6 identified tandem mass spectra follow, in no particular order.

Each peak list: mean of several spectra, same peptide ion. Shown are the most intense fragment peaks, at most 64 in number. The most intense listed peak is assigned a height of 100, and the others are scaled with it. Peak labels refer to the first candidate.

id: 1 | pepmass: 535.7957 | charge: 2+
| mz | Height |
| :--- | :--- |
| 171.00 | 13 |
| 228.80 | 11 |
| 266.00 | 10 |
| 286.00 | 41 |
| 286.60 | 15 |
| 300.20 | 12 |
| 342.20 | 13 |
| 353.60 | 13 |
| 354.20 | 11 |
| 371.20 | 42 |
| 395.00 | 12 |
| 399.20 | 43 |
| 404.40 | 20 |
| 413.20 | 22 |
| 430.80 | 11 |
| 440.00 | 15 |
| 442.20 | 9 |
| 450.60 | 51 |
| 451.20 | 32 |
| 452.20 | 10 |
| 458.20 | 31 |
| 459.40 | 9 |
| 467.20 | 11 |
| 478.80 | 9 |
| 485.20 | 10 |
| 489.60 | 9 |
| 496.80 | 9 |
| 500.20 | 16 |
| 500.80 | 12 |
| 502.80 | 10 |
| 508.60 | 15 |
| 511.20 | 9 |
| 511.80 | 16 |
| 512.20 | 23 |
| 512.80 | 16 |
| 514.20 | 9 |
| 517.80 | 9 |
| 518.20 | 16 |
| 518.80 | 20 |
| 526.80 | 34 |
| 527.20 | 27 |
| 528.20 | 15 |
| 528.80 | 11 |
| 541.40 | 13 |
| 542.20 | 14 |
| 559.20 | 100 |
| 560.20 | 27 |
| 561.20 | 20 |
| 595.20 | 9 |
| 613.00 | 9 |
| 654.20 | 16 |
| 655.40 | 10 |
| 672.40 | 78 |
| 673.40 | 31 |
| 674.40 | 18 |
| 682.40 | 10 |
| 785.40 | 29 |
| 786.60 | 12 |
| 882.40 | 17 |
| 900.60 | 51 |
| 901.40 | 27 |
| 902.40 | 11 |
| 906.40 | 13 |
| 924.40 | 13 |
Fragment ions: [(371.20, "y3"), (458.20, "y4"), (559.20, "y5"), (672.40, "y6"), (785.40, "y7"), (900.60, "y8"), (450.60, "y8^2"), (171.00, "b2"), (286.00, "b3"), (399.20, "b4"), (512.20, "b5"), (924.40, "b9"), (354.20, "y3-NH3"), (682.40, "b7-H2O"), (906.40, "b9-H2O"), (526.80, "prec-H2O^2"), (459.40, "y4 13C"), (560.20, "y5 13C"), (673.40, "y6 13C"), (786.60, "y7 13C"), (901.40, "y8 13C")]
Sequence: AVDLITSSHK, probability 99%

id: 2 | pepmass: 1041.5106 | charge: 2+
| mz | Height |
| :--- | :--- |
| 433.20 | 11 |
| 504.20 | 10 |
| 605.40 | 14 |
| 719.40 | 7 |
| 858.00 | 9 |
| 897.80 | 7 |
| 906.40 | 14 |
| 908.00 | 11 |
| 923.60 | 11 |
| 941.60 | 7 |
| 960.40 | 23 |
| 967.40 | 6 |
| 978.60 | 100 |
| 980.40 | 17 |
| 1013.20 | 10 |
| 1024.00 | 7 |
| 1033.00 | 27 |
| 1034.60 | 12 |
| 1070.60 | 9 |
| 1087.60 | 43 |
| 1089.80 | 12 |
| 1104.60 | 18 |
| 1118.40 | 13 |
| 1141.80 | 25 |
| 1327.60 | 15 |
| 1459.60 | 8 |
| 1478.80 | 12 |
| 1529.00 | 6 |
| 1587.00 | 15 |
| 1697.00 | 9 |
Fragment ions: [(433.20, "y3"), (504.20, "y4"), (605.40, "y5"), (978.60, "y8"), (1141.80, "y9"), (1327.60, "y11"), (1529.00, "y13"), (1013.20, "y18^2"), (941.60, "b10"), (1104.60, "b11"), (960.40, "y8-H2O"), (897.80, "y16-H2O^2"), (923.60, "b10-H2O"), (1087.60, "b11-NH3"), (1459.60, "b14-H2O")]
Sequence: GLVVQGSNGEYPYLTAEER, probability 90%

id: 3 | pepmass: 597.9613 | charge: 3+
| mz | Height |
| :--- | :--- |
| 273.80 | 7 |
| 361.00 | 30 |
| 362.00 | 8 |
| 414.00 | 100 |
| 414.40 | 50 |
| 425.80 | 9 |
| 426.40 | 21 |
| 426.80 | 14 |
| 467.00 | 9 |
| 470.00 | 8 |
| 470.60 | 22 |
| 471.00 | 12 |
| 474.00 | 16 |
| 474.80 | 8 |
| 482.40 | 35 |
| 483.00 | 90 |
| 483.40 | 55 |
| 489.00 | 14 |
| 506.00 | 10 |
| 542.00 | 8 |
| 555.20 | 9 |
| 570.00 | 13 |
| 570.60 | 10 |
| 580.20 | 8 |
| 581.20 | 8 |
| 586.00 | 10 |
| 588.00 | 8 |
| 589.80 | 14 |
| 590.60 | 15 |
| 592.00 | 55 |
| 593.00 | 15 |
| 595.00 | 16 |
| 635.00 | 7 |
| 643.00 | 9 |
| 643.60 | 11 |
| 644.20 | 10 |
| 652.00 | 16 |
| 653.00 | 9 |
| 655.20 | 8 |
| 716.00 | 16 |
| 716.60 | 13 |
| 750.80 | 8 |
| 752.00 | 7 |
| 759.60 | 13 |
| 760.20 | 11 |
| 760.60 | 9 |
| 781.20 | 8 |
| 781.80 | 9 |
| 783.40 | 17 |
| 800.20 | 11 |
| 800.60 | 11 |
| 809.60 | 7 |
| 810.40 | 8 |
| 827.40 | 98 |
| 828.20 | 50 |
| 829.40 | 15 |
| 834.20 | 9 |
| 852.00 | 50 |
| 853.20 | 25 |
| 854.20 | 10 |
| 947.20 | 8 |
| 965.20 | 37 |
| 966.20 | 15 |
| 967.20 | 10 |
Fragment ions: [(361.00, "y3"), (489.00, "y4"), (827.40, "y7"), (414.00, "y7^2"), (470.60, "y8^2"), (542.00, "y10^2"), (570.00, "y11^2"), (506.00, "b4"), (781.20, "b7"), (852.00, "b8"), (426.40, "b8^2"), (965.20, "b9"), (483.00, "b9^2"), (759.60, "b14^2"), (810.40, "y7-NH3"), (750.80, "b14-H2O^2"), (592.00, "prec-H2O^3"), (362.00, "y3 13C"), (966.20, "b9 13C")]
Sequence: EC(cam)SEFGAALPQIQSVR, probability 99%

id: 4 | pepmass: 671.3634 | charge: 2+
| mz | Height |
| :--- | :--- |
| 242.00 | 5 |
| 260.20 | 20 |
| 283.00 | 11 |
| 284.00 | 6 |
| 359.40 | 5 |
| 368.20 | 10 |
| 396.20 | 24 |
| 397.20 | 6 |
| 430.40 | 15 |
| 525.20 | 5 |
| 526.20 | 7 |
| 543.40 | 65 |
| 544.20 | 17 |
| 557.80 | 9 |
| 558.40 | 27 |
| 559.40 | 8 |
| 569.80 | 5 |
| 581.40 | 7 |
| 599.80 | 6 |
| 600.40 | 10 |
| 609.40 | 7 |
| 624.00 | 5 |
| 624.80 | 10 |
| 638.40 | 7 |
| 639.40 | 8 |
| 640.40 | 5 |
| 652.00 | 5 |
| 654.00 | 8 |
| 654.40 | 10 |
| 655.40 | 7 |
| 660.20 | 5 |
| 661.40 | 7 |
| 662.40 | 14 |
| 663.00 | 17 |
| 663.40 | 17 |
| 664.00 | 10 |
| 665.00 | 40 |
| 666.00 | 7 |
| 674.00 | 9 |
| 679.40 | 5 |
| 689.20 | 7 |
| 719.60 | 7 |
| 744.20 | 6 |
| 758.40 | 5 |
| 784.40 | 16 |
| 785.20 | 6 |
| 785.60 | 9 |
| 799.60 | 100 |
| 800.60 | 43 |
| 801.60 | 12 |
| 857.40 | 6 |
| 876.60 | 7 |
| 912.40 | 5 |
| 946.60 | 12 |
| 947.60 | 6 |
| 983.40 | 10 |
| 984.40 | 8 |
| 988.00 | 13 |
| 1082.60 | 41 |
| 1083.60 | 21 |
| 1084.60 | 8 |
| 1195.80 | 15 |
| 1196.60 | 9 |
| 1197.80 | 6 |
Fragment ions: [(260.20, "y2"), (359.40, "y3"), (430.40, "y4"), (558.40, "y5"), (799.60, "y8"), (946.60, "y9"), (396.20, "b4"), (543.40, "b5"), (600.40, "b6"), (784.40, "b8"), (912.40, "b9"), (983.40, "b10"), (1082.60, "b11"), (1195.80, "b12"), (525.20, "b5-H2O"), (526.20, "b5-NH3"), (368.20, "a4"), (654.40, "b7-NH3 or y6-NH3"), (662.40, "prec-H2O^2"), (397.20, "b4 13C"), (559.40, "y5 13C"), (800.60, "y8 13C"), (947.60, "y9 13C"), (1083.60, "b11 13C")]
Sequence: Q(pyro)GNLM(ox)GALQAVLK, probability 99%

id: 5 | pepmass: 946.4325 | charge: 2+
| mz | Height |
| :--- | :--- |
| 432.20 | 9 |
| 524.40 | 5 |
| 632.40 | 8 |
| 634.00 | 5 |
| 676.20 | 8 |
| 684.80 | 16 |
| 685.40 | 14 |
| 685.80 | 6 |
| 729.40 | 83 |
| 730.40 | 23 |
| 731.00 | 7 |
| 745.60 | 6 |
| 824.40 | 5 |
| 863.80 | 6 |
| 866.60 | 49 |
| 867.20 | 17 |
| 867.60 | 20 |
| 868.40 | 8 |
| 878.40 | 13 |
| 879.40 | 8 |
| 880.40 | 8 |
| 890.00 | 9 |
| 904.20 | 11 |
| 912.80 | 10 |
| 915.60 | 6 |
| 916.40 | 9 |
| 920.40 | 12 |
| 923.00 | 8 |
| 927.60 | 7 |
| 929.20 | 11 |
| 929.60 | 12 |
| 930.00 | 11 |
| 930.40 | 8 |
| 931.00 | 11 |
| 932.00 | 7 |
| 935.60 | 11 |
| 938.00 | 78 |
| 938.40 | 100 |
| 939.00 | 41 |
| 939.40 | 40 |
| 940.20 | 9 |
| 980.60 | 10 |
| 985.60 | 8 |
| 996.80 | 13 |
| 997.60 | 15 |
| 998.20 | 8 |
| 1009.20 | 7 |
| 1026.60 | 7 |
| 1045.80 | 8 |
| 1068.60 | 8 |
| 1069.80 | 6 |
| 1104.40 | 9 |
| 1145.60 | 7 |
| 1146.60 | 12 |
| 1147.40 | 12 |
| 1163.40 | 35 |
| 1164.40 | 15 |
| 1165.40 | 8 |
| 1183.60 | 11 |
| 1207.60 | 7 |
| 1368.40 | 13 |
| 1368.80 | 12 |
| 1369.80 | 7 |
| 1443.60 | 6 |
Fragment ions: [(432.20, "y4"), (632.40, "y6"), (729.40, "y7"), (866.60, "y8"), (997.60, "y9"), (1068.60, "y10"), (1368.80, "y12"), (684.80, "y12^2"), (524.40, "b4"), (824.40, "b6"), (1026.60, "b8"), (1163.40, "b9"), (731.00, "b12^2"), (980.60, "y9-NH3"), (878.40, "b7-NH3"), (1145.60, "b9-H2O"), (1443.60, "b12-NH3"), (938.40, "prec-NH3^2"), (730.40, "y7 13C"), (879.40, "b7-NH3 13C"), (1164.40, "b9 13C"), (1369.80, "y12 13C")]
Sequence: C(cam)FTDWNAMHPTVGSIR, probability 90%

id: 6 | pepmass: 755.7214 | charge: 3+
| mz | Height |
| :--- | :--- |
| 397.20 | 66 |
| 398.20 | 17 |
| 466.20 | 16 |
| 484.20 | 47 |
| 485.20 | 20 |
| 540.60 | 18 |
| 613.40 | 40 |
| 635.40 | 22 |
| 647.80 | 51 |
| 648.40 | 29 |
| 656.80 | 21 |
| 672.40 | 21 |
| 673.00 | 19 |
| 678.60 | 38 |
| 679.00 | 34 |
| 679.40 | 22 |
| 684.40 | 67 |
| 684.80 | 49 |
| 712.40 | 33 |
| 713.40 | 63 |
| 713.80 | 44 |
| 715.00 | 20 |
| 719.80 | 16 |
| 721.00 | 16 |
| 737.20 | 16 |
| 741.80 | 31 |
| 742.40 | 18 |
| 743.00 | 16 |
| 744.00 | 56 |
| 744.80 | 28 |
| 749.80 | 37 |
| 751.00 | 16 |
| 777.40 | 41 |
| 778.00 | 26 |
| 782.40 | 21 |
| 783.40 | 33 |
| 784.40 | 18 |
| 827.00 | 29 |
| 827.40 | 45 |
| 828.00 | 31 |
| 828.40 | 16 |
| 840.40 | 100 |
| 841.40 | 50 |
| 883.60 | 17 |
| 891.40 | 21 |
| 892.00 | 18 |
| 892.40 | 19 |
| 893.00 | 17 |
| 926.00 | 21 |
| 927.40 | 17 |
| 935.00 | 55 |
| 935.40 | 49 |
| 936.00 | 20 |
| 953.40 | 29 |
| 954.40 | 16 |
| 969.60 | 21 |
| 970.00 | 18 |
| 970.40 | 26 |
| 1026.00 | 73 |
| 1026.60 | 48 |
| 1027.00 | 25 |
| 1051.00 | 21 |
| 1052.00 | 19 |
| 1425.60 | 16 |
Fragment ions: [(397.20, "y3"), (484.20, "y4"), (712.40, "y6"), (783.40, "y7"), (840.40, "y8"), (953.40, "y9"), (1026.00, "y20^2"), (656.80, "b13^2"), (1425.60, "b14"), (713.40, "b14^2"), (741.80, "b15^2"), (777.40, "b16^2"), (827.40, "b17^2"), (891.40, "b18^2"), (935.00, "b19^2"), (466.20, "y4-H2O"), (647.80, "b13-H2O^2"), (926.00, "b19-H2O^2"), (969.60, "b20-H2O^2"), (1051.00, "b21-H2O^2"), (749.80, "prec-H2O^3"), (398.20, "y3 13C"), (485.20, "y4 13C"), (784.40, "y7 13C"), (841.40, "y8 13C"), (954.40, "y9 13C")]
Sequence: LTPLSSDPTEVTAIGAVESSYK, probability 90%

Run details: The sample is from Danio rerio. The data were collected using CID fragmentation. The fragment scans are low resolution (about ±0.5 m/z).